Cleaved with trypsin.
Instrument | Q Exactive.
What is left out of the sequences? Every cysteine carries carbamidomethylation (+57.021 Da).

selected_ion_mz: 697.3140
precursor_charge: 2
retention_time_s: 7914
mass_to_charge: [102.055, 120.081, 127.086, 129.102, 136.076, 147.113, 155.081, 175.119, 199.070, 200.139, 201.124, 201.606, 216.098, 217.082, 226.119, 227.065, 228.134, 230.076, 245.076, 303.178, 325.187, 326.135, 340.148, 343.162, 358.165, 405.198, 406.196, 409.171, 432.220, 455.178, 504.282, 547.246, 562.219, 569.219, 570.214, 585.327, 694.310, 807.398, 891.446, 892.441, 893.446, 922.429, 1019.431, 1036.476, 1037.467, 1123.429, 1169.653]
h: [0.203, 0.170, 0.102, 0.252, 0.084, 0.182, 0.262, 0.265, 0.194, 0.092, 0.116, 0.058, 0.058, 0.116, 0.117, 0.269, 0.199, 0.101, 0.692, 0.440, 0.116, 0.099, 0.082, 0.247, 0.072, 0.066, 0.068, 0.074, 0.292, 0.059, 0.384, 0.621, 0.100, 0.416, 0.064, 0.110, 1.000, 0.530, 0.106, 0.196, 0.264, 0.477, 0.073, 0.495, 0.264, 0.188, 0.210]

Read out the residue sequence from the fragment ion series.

The precursor's neutral mass is 1392.613 Da, given m/z 697.3140 and charge 2+.

y series, read from the C-terminus, starting from water plus a proton (19.018):
y1 175.119: +156.101 = R
y2 303.178: +128.059 = Q
y3 432.220: +129.042 = E
y4 547.246: +115.026 = D
y5 694.310: +147.064 = F
y6 807.398: +113.088 = L/I
y7 922.429: +115.031 = D
y8 1036.476: +114.047 = N
Difference between MH+ and the last y ion: 357.14 = a stretch that the mass alone does not identify

b series, read from the N-terminus, starting from a proton (1.007):
b2 245.076: +244.069 = a gap (could be D + E, or M(+15.99) + P, in either order)
b3 358.165: +113.089 = L/I

Reading, N- to C-terminus: (244.069 Da)LNDLFDEQR (unresolved stretches are given as masses). L stands for leucine or isoleucine, which have the same mass.

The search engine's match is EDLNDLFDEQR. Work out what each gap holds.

ED weighs 244.070, for the gap of 244.069.
Calculated mass 1392.616 Da; observed 1392.613 Da.

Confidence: 0.99
Fragment annotation: y1 = 175.119 | y2 = 303.178 | y3 = 432.220 | y4 = 547.246 | y5 = 694.310 | y6 = 807.398 | y7 = 922.429 | y8 = 1036.476 | b2 = 245.076 | b3 = 358.165 | y8-NH3 = 1019.431 | b2-H2O = 227.065 | b3-H2O = 340.148 | b4-NH3 = 455.178 | b5-H2O = 569.219 | a1 = 102.055 | a2 = 217.082 | LN-CO internal = 200.139 | LN internal = 228.134 | ND internal = 230.076 | DLN internal = 343.162 | Imm-F = 120.081